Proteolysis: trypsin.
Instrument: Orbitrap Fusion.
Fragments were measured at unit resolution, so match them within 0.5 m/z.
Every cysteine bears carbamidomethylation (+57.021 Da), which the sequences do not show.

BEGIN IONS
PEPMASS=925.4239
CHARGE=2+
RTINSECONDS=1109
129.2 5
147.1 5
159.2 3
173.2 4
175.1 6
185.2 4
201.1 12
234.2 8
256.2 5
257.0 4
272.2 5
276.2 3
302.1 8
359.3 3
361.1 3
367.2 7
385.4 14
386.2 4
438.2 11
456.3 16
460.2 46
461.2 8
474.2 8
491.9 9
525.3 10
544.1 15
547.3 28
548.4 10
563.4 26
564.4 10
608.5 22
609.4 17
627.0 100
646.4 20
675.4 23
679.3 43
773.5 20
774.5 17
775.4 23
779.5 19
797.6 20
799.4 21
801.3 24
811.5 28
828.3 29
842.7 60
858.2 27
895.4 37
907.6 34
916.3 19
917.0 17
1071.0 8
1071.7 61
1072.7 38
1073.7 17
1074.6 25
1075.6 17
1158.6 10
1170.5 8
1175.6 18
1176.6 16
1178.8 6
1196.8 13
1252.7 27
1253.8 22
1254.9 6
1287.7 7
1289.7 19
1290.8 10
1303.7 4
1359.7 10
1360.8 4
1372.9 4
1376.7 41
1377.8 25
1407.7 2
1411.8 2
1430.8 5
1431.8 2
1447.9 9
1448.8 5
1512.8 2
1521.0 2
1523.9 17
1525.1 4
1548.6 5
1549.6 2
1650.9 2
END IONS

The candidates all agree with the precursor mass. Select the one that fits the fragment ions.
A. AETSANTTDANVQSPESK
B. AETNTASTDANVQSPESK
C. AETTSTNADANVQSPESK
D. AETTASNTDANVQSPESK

AETTASNTDANVQSPESK, listed as D.

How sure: 99%
Marked peaks: 460.2 [y(4)]; 1376.7 [y(13)]; 547.3 [y(5)]; 1377.8 [y(13) isotope]; 1074.6 [y(10)]; 675.4 [b(7) or y(6)]; 916.3 [p-H2O^2+]; 1289.7 [y(12)]; 1175.6 [y(11) or b(12)]; 774.5 [y(7)]; 1075.6 [y(10) isotope]; 456.3 [b(5)-H2O]; 385.4 [b(4)-H2O]; 201.1 [b(2)]; 548.4 [y(5) isotope]; 1158.6 [y(11)-NH3 or b(12)-NH3]; 1359.7 [y(13)-NH3]; 1290.8 [y(12) isotope]; 1447.9 [y(14)]; 461.2 [y(4) isotope]; 302.1 [b(3)]; 474.2 [b(5)]; 234.2 [y(2)]; 1448.8 [y(14) isotope]; 147.1 [y(1)]; 1430.8 [y(14)-NH3]; 129.2 [y(1)-H2O]; 1360.8 [y(13)-NH3 isotope]; 173.2 [a(2)]; 1303.7 [b(13)]; 1431.8 [y(14)-NH3 isotope]